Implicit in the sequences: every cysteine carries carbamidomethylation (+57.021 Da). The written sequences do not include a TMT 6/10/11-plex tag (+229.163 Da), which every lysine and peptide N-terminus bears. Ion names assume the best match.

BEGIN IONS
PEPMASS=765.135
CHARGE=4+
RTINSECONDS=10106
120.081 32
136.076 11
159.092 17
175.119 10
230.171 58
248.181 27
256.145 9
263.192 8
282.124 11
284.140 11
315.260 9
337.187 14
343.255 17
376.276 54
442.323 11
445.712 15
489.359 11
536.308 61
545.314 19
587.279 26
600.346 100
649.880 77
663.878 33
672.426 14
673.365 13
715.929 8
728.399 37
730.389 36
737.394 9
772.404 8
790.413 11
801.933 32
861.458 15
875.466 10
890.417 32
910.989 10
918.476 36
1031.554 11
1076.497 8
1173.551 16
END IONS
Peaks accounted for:
376.276: y1 +K
536.308: y2 +C
673.365: y3 +H
337.187: y3^2
730.389: y4 +G
890.417: y5 +C
445.712: y5^2
1076.497: y6 +W
1173.551: y7 +P
587.279: y7^2
343.255: b1 +I
545.314: b3 +SD
790.413: b6 +TGS
861.458: b7 +A
918.476: b8 +G
1031.554: b9 +L
772.404: b6-H2O
315.260: a1
256.145: int PW-CO
284.140: int PW
120.081: immonium F
159.092: immonium W
230.171: tag ion
Top candidate: ISDTGSAGLM[Oxidation]LVEFFAPWCGHCK - 0.99
Calculated monoisotopic mass: 3056.4964 Da
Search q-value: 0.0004
Taxon: Homo sapiens
Neutral mass: 3056.511 Da
Residues whose order the peaks leave open: S2-D3, T4-S6, M10-A16

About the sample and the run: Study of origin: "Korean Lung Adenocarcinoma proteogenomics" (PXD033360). Organism(s): Homo sapiens. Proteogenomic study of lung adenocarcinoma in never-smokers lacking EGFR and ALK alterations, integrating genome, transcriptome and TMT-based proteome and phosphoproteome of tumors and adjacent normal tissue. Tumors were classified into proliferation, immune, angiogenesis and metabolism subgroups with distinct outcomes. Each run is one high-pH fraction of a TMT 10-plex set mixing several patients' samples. Conditions of this sample: material: lung tissue; clinical group: never-smoker lung adenocarcinoma without EGFR or ALK alteration; extract: tryptic peptides, high-pH reversed-phase fraction, global proteome; fraction: 24. Digestion of the proteins employed trypsin. The peptide ions were fragmented by HCD; the mass spectrometer was Q Exactive.